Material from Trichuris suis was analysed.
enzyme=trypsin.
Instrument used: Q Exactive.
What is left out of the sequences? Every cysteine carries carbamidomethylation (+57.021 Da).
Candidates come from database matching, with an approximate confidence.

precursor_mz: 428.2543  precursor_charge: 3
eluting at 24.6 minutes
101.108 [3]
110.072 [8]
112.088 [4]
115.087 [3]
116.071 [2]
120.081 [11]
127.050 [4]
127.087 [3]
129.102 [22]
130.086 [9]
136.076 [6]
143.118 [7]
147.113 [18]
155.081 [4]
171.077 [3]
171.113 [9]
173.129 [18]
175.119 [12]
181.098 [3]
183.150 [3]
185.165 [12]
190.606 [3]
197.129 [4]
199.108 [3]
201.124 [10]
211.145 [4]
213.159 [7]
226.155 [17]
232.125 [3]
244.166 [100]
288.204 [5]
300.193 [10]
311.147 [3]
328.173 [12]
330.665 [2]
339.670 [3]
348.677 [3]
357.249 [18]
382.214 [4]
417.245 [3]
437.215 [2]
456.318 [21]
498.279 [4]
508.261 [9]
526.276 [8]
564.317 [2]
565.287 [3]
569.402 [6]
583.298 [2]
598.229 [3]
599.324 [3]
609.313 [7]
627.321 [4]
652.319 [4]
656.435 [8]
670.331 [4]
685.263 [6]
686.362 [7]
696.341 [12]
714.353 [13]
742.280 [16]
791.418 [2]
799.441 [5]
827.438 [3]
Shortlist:
1. GNRPTTSIVLPK	99%
Monoisotopic mass: 1281.7405 Da
Precursor error: +0.5 ppm
Explained intensity: 75%
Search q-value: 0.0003
From protein: Glucose-6-phosphate isomerase (M513_06373, A0A085M671)
Precursor neutral mass: 1281.741 Da
Ion assignments: 244.166 [y2], 129.102 [y1-H2O], 456.318 [y4], 147.113 [y1], 173.129 [int SI-CO], 357.249 [y3], 226.155 [y2-H2O], 714.353 [b7], 696.341 [b7-H2O], 185.165 [int IV-CO], 328.173 [b3], 201.124 [int SI], 300.193 [int SIV], 130.086 [y1-NH3], 171.113 [int PT-CO], 508.261 [b5-H2O], 656.435 [y6], 526.276 [b5], 213.159 [int IV], 609.313 [b6-H2O], 686.362 [a7], 569.402 [y5], 799.441 [a8], 211.145 [int LP], 627.321 [b6], 112.088 [R-NH3 immonium], 498.279 [a5], 311.147 [b3-NH3], 599.324 [a6], 827.438 [b8], 183.150 [int LP-CO], 101.108 [K immonium], 348.677 [b7-H2O(2+)], 181.098 [int PT-H2O], 199.108 [int PT]